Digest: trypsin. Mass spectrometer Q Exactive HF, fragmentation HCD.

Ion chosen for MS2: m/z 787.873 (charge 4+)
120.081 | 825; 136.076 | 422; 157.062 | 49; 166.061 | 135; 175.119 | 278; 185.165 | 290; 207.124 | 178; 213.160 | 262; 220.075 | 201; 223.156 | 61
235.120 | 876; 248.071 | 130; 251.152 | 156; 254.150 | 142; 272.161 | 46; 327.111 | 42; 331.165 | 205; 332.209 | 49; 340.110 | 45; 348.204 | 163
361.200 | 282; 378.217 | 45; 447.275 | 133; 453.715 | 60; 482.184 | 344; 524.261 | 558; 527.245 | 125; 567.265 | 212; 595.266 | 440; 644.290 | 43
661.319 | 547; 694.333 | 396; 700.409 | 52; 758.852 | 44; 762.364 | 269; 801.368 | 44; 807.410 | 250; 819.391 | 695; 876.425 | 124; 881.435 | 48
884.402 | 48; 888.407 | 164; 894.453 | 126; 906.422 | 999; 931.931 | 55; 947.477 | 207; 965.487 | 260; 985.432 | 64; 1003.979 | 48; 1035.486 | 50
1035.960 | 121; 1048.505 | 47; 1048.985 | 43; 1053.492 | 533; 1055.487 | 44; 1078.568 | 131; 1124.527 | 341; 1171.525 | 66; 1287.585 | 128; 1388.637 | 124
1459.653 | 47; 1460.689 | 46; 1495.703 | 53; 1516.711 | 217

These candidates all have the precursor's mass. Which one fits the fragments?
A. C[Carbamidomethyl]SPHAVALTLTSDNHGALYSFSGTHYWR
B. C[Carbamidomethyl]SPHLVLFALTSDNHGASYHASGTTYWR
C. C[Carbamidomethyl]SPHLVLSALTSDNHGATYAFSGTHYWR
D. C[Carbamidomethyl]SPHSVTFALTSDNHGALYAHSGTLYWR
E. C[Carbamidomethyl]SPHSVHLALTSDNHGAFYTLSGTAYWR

C fits best. b and y ion matches: 14 for A, 9 for B, 32 for C, 5 for D and 5 for E.

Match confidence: near certain, 99%
Fragment assignments:
175.119 y1
361.200 y2
524.261 y3
661.319 y4
331.165 y4++
762.364 y5
819.391 y6
906.422 y7
453.715 y7++
1053.492 y8
527.245 y8++
1124.527 y9
1287.585 y10
644.290 y10++
1388.637 y11
1459.653 y12
1516.711 y13
758.852 y13++
884.402 y15++
985.432 y17++
1035.960 y18++
1171.525 y21++
248.071 b2
482.184 b4
595.266 b5
694.333 b6
807.410 b7
894.453 b8
965.487 b9
1078.568 b10
1495.703 b14
1048.505 b20++
801.368 y6-H2O
888.407 y7-H2O
1035.486 y8-H2O
327.111 b3-H2O
876.425 b8-H2O
947.477 b9-H2O
1003.979 b19-H2O++
220.075 a2
185.165 internal LV-CO
207.124 internal PH-CO
213.160 internal LV
223.156 internal HL-CO
235.120 internal PH
251.152 internal HL
254.150 internal LSA-H2O
272.161 internal LSA
348.204 internal PHL
447.275 internal PHLV
120.081 Imm-F
136.076 Imm-Y